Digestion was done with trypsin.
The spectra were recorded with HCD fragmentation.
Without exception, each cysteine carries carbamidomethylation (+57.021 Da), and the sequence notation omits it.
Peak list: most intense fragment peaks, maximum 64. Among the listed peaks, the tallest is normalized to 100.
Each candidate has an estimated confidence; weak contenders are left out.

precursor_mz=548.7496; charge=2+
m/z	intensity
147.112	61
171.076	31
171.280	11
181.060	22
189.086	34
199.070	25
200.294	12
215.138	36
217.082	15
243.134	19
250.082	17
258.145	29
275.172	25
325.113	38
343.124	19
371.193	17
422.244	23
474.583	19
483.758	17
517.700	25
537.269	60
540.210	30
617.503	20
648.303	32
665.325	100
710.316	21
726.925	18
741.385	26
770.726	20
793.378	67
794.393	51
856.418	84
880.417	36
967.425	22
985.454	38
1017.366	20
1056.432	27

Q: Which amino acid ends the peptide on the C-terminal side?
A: Lysine (K).

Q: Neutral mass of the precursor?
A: 1095.485 Da. Working: subtract the proton mass 1.00728 from the m/z, then multiply by 2.

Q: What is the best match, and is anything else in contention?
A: ESSGAQDFQK (confident)

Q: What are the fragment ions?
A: 147.11: y(1), 189.09: a(2), 199.07: b(2)-H2O, 217.08: b(2), 258.15: y(2)-NH3, 275.17: y(2), 343.12: b(4)-H2O, 422.24: y(3), 537.27: y(4), 648.30: y(5)-NH3, 665.33: y(5), 793.38: y(7), 880.42: y(8)